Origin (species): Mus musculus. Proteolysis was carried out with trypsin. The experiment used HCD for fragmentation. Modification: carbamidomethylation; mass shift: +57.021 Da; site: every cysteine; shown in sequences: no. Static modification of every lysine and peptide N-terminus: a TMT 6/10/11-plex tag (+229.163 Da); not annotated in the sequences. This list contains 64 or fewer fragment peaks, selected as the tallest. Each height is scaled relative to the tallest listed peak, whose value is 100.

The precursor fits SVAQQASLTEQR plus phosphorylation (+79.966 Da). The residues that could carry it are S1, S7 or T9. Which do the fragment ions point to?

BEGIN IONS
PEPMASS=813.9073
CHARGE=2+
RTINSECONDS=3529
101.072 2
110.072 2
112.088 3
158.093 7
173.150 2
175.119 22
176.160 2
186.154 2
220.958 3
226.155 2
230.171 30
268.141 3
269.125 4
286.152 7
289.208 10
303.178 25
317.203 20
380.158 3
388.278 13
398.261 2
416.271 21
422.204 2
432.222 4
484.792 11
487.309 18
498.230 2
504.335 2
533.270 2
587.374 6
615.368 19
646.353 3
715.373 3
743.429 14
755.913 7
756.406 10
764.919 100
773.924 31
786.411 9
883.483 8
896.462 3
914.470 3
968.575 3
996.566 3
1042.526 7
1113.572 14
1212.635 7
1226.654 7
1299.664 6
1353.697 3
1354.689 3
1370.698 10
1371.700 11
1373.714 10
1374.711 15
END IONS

The site is S7: SVAQQAS[Phospho]LTEQR. The observation of y4 at 533.270 and y5 at 646.353 is consistent with S7 and inconsistent with T9. The ions b1 at 317.203, b2 at 416.271 and b4 at 615.368 fit S7 and not S1.

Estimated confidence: very strong
Ions assigned: 101.072 (imm(Q)), 112.088 (imm(R-NH3)), 158.093 (y1-NH3), 175.119 (y1), 230.171 (cleaved tag), 286.152 (y2-NH3), 289.208 (a1), 303.178 (y2), 317.203 (b1), 388.278 (a2), 398.261 (b2-H2O), 416.271 (b2), 432.222 (y3), 487.309 (b3), 533.270 (y4), 587.374 (a4), 615.368 (b4), 646.353 (y5), 715.373 (y6-H3PO4), 743.429 (b5), 764.919 (parent-H3PO4 2+), 786.411 (y7-H3PO4), 883.483 (b7-H3PO4), 914.470 (y8-H3PO4), 996.566 (b8-H3PO4), 1042.526 (y9-H3PO4), 1113.572 (y10-H3PO4), 1212.635 (y11-H3PO4), 1226.654 (b10-H3PO4)